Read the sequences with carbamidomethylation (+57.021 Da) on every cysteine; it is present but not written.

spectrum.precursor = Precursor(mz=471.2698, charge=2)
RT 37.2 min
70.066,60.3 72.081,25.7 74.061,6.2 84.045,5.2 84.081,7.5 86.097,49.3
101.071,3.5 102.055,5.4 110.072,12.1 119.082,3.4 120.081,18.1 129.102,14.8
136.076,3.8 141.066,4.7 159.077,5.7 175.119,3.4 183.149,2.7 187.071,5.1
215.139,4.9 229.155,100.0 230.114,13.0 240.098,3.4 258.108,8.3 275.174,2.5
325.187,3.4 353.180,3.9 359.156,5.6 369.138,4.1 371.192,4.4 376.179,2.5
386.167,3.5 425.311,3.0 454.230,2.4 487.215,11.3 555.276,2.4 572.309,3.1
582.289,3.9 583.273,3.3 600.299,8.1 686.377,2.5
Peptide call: TQEQLIPL (prob. 0.98)
PTMs: none
Calculated monoisotopic mass: 940.5229 Da
Mass error: +2.2 ppm
Matched intensity: 68%
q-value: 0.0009
From protein: Apolipoprotein A-II (APOA2, A0A384CVS6)
Location: 68-75
Precursor neutral mass: 940.525 Da
Peptide ends: one end was not made by the enzyme
Identified fragments: 229.16 [y2], 70.07 [imm P], 86.10 [imm L/I], 230.11 [b2], 487.22 [b4], 258.11 [QE internal], 600.30 [b5], 74.06 [a1], 359.16 [b3], 102.06 [imm E], 84.05 [imm E-H2O], 371.19 [EQL internal], 582.29 [b5-H2O], 353.18 [EQL-H2O internal], 101.07 [imm Q], 386.17 [QEQ internal], 240.10 [QE-H2O internal], 583.27 [b5-NH3]

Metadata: Origin (species): Ursus arctos arctos. EDTA plasma denatured with deoxycholate, reduced, alkylated, 50K MWCO filtration, permeate trypsin digested, StageTip desalted; nanoLC (C18, 60 min gradient) Q Exactive HF, data-dependent top-20 HCD, positive mode. Experimental condition: material: blood plasma (EDTA); extract: 50K MWCO filter permeate. Digest: trypsin. The measurements used Q Exactive HF as the mass spectrometer and HCD for fragmentation.